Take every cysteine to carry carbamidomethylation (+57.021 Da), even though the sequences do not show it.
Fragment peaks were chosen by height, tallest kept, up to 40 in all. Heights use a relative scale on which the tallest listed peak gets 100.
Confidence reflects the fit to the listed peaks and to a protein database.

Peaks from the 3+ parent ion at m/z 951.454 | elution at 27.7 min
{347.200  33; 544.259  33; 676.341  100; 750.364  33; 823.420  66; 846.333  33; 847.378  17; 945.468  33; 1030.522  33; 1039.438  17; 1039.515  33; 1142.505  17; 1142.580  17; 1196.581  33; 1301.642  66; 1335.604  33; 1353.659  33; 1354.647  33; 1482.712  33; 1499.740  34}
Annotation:
347.200,y3
676.341,y7
823.420,y8
1353.659,y14
1499.740,b13
750.364,b13 2+
1335.604,y14-H2O
1354.647,b12-NH3
1482.712,b13-NH3
945.468,precursor-H2O 3+
Plausible peptides: {"YDSTHELNNLLAQGTGVDTFGNTGATR": "60%"}

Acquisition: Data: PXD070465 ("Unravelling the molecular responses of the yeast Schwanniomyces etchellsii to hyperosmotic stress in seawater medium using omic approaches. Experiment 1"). Protease for the digest: trypsin. The data come from TripleTOF 6600+.